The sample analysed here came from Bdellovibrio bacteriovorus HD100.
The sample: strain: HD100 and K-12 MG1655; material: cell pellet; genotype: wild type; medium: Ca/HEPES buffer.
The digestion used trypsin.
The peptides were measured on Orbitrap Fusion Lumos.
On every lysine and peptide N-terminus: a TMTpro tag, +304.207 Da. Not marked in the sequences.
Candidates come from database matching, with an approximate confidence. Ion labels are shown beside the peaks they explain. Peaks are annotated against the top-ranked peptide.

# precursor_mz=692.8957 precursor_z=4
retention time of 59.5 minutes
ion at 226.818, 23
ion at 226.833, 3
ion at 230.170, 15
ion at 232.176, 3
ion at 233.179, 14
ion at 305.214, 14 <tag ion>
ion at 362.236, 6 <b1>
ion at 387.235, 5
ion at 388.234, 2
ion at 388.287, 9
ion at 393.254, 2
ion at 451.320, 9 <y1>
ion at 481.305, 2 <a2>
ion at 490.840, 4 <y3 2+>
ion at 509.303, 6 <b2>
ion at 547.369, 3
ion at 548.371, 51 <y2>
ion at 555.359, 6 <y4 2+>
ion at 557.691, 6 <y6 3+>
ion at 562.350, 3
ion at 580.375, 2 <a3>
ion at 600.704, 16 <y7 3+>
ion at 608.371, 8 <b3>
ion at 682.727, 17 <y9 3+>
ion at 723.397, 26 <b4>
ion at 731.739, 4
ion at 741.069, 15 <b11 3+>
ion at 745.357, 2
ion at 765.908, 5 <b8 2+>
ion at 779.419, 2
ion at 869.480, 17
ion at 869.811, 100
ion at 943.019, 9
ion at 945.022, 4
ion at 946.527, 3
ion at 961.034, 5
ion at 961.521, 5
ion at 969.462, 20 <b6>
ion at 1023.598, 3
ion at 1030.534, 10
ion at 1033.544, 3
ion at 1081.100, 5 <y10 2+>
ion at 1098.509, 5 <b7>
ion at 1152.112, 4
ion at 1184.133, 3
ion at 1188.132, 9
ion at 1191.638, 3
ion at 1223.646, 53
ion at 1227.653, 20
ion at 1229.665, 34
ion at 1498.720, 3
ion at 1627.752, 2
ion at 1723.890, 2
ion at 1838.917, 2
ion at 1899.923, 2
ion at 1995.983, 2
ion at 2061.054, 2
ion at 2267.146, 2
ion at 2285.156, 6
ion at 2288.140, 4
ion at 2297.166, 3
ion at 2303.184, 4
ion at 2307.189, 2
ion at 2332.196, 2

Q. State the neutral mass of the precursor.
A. It comes to 2767.554 Da, via (m/z − 1.00728) × 4.

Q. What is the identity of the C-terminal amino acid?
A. K = lysine.

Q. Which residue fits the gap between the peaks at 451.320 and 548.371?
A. The residue mass of proline (P) is 97.053, which matches the gap of 97.051.

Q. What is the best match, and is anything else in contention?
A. GFVDMDEKEEKPK, probability 0.99

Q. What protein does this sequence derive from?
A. Putative regulatory protein (Bd2879, Q6MJA2), residues 335 to 347.